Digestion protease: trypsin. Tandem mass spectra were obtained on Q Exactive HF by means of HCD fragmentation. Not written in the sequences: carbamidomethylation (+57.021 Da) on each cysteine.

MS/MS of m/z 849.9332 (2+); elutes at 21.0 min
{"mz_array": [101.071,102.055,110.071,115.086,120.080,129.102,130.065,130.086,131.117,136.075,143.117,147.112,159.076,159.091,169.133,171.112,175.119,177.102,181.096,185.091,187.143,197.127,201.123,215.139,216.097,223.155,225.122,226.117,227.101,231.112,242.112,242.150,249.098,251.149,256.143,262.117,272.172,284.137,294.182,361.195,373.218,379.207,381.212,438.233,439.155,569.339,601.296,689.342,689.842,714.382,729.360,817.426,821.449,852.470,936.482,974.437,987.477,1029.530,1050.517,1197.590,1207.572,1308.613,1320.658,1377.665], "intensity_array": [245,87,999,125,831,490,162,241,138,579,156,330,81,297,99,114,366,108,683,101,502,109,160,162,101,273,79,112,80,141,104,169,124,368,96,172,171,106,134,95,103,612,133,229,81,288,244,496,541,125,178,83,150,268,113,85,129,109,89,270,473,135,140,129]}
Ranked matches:
1) IQHLGYSWLYGSFK, 0.99
Chemical formula: C83H115N19O20
Mass error: -2.8 ppm
Matched intensity: 51%
Bond coverage: 9 of 13
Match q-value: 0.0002
Stretches of unproven order: I1-Q2, G5-W8
Peak annotations: {"immonium Q": 101.071, "immonium H": 110.071, "immonium F": 120.080, "y1-H2O": 129.102, "y1-NH3": 130.086, "immonium Y": 136.075, "LG-CO internal": 143.117, "y1": 147.112, "immonium W": 159.091, "LG internal": 171.112, "HL-CO internal": 223.155, "b2-NH3": 225.122, "b2": 242.150, "HL internal": 251.149, "y2": 294.182, "b3-H2O": 361.195, "b3": 379.207, "y3": 381.212, "y4": 438.233, "y5": 601.296, "y6": 714.382, "y12++": 729.360, "y10": 1207.572, "y11": 1320.658}